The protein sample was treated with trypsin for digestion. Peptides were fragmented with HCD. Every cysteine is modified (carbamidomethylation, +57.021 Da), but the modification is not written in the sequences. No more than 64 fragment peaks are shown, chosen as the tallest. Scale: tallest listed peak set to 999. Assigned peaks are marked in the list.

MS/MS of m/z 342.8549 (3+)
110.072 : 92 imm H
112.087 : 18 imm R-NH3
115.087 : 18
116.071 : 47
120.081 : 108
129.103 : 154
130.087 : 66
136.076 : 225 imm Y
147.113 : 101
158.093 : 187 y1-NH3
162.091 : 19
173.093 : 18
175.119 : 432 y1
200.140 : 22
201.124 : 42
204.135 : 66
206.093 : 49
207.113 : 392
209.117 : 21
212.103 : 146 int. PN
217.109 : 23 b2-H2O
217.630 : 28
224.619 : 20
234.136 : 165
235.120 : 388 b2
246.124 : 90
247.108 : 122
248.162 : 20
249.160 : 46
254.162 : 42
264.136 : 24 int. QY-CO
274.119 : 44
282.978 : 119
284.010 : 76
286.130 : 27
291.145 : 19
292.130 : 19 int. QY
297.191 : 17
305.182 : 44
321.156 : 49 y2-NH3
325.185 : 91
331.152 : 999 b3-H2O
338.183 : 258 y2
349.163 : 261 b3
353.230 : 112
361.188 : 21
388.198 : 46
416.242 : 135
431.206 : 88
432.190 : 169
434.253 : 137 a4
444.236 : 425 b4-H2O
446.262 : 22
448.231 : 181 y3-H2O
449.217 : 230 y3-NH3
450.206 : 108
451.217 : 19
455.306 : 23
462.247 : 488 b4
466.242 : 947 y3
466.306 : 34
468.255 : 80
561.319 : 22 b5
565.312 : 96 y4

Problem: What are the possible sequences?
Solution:
1) HPNIVQYR, 0.99

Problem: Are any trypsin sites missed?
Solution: No site was missed.

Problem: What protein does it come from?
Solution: Serine/threonine-protein kinase Nek1 (NEK1, Q96PY6), residues 60 to 67.

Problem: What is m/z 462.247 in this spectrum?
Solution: Identity of m/z 462.247: b4 - the first 4 residues (HPNI), charge 1+.